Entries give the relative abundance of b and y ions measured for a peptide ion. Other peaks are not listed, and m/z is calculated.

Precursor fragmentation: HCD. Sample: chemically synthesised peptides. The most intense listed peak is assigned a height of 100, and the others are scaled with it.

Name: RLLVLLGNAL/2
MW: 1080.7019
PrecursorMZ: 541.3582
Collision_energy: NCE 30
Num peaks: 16
132.102 21 y(1)
203.139 31 y(2)
298.218 4 b(5)++
354.760 15 b(6)++
374.203 4 y(4)
383.277 23 b(3)
440.292 11 b(8)++
475.811 78 b(9)++
482.345 40 b(4)
487.287 7 y(5)
595.429 100 b(5)
600.372 4 y(6)
708.513 80 b(6)
765.535 54 b(7)
879.577 86 b(8)
950.615 28 b(9)

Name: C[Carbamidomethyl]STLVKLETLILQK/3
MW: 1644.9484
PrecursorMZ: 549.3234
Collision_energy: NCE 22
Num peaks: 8
248.070 25 b(2)
466.250 12 b(8)++
501.340 12 y(4)
592.884 25 y(10)++
649.426 25 y(11)++
699.950 100 y(12)++
715.471 12 y(6)
743.466 25 y(13)++

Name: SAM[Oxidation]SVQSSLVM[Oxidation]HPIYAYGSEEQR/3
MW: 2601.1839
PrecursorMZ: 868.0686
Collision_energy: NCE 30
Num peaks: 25
159.076 3 b(2)
175.119 1 y(1)
303.178 3 y(2)
306.112 6 b(3)
393.144 5 b(4)
492.212 2 b(5)
656.812 1 y(11)++
705.316 3 y(6)
725.341 4 y(12)++
798.859 3 y(13)++
848.393 3 y(14)++
867.913 22 b(16)++
868.380 100 y(7)
904.935 4 y(15)++
939.417 6 y(8)
948.451 7 y(16)++
949.445 4 b(17)++
991.967 15 y(17)++
1055.997 16 y(18)++
1102.480 6 y(9)
1105.531 4 y(19)++
1149.047 12 y(20)++
1215.564 2 y(10)
1312.617 18 y(11)
1449.676 3 y(12)

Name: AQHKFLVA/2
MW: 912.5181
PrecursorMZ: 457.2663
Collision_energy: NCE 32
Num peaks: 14
189.123 81 y(2)
200.103 73 b(2)
306.666 18 b(5)++
337.162 52 b(3)
357.719 27 y(6)++
363.208 69 b(6)++
412.742 45 b(7)++
421.748 4 y(7)++
465.257 41 b(4)
577.371 21 y(5)
612.325 99 b(5)
714.430 43 y(6)
725.409 100 b(6)
824.478 5 b(7)

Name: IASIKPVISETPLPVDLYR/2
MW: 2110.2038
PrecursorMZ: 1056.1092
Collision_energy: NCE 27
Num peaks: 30
175.119 6 y(1)
185.128 7 b(2)
272.160 21 b(3)
385.245 22 b(4)
451.266 13 y(3)
513.340 11 b(5)
566.293 2 y(4)
610.392 3 b(6)
709.461 8 b(7)
762.414 9 y(6)
799.943 4 y(14)++
822.545 12 b(8)
863.991 23 y(15)++
909.577 3 b(9)
920.533 5 y(16)++
964.049 5 y(17)++
972.551 17 y(8)
999.567 2 y(18)++
1038.619 5 b(10)
1073.599 9 y(9)
1139.667 7 b(11)
1202.642 5 y(10)
1289.674 22 y(11)
1349.804 4 b(13)
1402.758 11 y(12)
1501.826 2 y(13)
1598.879 100 y(14)
1660.952 4 b(16)
1726.974 5 y(15)
1937.099 1 b(18)

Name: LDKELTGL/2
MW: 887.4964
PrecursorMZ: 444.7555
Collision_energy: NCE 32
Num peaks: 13
132.102 100 y(1)
189.123 99 y(2)
229.118 17 b(2)
290.171 15 y(3)
357.213 7 b(3)
403.255 4 y(4)
486.256 50 b(4)
532.298 4 y(5)
599.340 21 b(5)
660.393 43 y(6)
700.388 10 b(6)
757.409 29 b(7)
775.420 67 y(7)

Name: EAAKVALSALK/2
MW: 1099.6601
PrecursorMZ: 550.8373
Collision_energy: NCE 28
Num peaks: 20
147.113 49 y(1)
201.087 20 b(2)
260.197 22 y(2)
272.124 9 b(3)
331.234 9 y(3)
400.219 9 b(4)
415.279 20 y(8)++
418.266 18 y(4)
450.797 40 y(9)++
486.316 33 y(10)++
499.287 20 b(5)
531.350 16 y(5)
570.325 9 b(6)
602.387 73 y(6)
701.456 100 y(7)
770.441 4 b(8)
829.551 29 y(8)
841.478 24 b(9)
900.588 27 y(9)
954.562 18 b(10)

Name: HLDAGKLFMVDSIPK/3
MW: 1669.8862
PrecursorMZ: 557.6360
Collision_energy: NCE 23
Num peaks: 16
244.166 100 y(2)
251.150 40 b(2)
368.211 20 b(7)++
441.745 40 b(8)++
444.282 20 y(4)
507.265 20 b(9)++
614.313 40 b(11)++
622.331 30 b(6)
653.365 10 y(12)++
657.829 30 b(12)++
658.377 40 y(6)
710.879 70 y(13)++
714.371 40 b(13)++
767.421 40 y(14)++
789.417 60 y(7)
936.486 50 y(8)

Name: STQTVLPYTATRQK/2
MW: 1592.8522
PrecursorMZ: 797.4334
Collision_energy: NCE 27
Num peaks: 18
275.171 2 y(2)
317.146 3 b(3)
418.193 12 b(4)
482.764 4 y(8)++
517.262 13 b(5)
539.306 3 y(9)++
588.840 2 y(10)++
603.357 3 y(5)
630.346 9 b(6)
639.364 2 y(11)++
703.394 7 y(12)++
704.405 4 y(6)
753.917 2 y(13)++
867.468 2 y(7)
964.521 100 y(8)
1077.605 53 y(9)
1176.674 9 y(10)
1277.721 9 y(11)

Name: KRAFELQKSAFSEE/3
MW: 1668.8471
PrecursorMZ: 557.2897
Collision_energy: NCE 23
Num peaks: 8
148.060 67 y(1)
277.103 11 y(2)
364.135 11 y(3)
373.221 6 b(6)++
580.333 6 b(10)++
653.867 33 b(11)++
697.383 50 b(12)++
761.904 100 b(13)++

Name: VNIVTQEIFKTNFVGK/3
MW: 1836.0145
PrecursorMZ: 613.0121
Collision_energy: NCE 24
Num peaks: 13
204.134 2 y(2)
214.119 43 b(2)
327.203 18 b(3)
426.271 4 b(4)
591.830 2 y(10)++
655.859 6 y(11)++
665.362 1 y(6)
706.383 81 y(12)++
755.917 100 y(13)++
812.459 91 y(14)++
817.451 2 b(14)++
869.480 30 y(15)++
940.525 2 y(8)

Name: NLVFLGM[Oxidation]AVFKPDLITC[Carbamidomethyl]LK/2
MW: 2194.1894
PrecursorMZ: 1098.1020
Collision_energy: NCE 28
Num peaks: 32
228.134 29 b(2)
260.197 8 y(2)
327.203 66 b(3)
420.228 12 y(3)
474.271 45 b(4)
521.275 40 y(4)
587.355 17 b(5)
634.359 10 y(5)
644.377 15 b(6)
747.443 17 y(6)
776.417 11 y(13)++
791.412 11 b(7)
804.928 23 y(14)++
861.470 42 y(15)++
862.449 15 b(8)
935.004 73 y(16)++
959.523 100 y(8)
961.518 26 b(9)
984.539 48 y(17)++
1041.081 8 y(18)++
1087.618 38 y(9)
1108.586 15 b(10)
1234.686 70 y(10)
1236.681 8 b(11)
1333.755 40 y(11)
1404.792 38 y(12)
1551.827 11 y(13)
1561.845 7 b(14)
1608.849 70 y(14)
1674.929 13 b(15)
1721.933 26 y(15)
1869.001 24 y(16)

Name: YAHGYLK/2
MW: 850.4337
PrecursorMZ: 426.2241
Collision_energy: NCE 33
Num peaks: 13
147.113 93 y(1)
235.108 15 b(2)
260.197 26 y(2)
309.174 100 y(5)++
344.692 22 y(6)++
372.167 27 b(3)
423.260 18 y(3)
429.188 47 b(4)
480.282 76 y(4)
592.251 28 b(5)
617.341 57 y(5)
688.378 42 y(6)
705.336 6 b(6)

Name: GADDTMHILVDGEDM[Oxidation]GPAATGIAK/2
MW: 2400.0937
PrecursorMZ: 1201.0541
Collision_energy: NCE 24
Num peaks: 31
218.150 7 y(2)
388.255 18 y(4)
489.303 29 y(5)
560.340 14 y(6)
728.267 39 b(7)
728.430 7 y(8)
785.452 21 y(9)
841.351 100 b(8)
905.954 21 y(18)++
932.487 36 y(10)
954.435 57 b(9)
1021.998 18 y(20)++
1035.941 11 b(21)++
1047.514 11 y(11)
1053.503 71 b(10)
1079.511 29 y(21)++
1092.483 11 b(22)++
1128.001 14 b(23)++
1137.025 11 y(22)++
1168.530 89 b(11)
1172.543 7 y(23)++
1233.578 68 y(13)
1348.605 57 y(14)
1354.594 11 b(13)
1447.673 29 y(15)
1469.621 32 b(14)
1560.757 54 y(16)
1616.657 7 b(15)
1673.841 14 y(17)
1841.768 7 b(18)
1912.805 7 b(19)